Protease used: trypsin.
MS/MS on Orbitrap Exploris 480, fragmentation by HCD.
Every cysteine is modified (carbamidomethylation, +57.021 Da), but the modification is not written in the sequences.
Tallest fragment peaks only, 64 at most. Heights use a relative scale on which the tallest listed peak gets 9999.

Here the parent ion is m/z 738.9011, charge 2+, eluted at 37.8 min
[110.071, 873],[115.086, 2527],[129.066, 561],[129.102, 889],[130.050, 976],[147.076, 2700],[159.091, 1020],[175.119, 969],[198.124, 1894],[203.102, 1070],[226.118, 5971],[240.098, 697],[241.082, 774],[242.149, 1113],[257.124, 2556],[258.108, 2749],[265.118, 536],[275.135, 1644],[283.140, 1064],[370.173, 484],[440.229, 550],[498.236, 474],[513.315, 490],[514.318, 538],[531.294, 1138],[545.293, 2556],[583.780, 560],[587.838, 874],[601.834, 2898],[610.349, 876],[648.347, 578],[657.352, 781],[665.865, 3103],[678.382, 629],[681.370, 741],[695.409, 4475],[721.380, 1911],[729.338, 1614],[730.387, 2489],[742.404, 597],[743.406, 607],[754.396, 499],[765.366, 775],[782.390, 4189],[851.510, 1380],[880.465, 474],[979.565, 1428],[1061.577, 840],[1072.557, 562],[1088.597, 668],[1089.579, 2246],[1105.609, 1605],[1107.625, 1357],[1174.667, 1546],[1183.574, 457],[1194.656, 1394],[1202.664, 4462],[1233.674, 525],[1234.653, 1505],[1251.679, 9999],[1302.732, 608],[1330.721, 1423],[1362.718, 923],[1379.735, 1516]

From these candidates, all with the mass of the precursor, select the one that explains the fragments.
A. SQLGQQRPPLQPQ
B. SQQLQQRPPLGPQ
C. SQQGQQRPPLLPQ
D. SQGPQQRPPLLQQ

Select D (SQGPQQRPPLLQQ). b and y ions with a match: 5 for A, 4 for B, 4 for C and 15 for D.

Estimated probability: 0.99
Fragment matches: 226.118 is int. PQ | 695.409 is y6+ | 1202.664 is b11+ | 782.390 is b7+ | 665.865 is b12++ | 601.834 is b11++ | 258.108 is y2-NH3+ | 147.076 is y1+ | 257.124 is y2-H2O+ | 545.293 is b10++ | 730.387 is prec-NH3++ | 1089.579 is b10+ | 198.124 is int. PQ-CO | 275.135 is y2+ | 1174.667 is a11+ | 979.565 is y8+ | 1330.721 is b12+ | 851.510 is y7+ | 1107.625 is y9+ | 242.149 is int. LQ | 283.140 is int. QGP | 130.050 is y1-NH3+ | 657.352 is b12-NH3++ | 765.366 is b7-NH3+ | 678.382 is y6-NH3+ | 1302.732 is a12+ | 1072.557 is b10-NH3+ | 129.066 is y1-H2O+ | 440.229 is b8++ | 754.396 is a7+ | 370.173 is b4+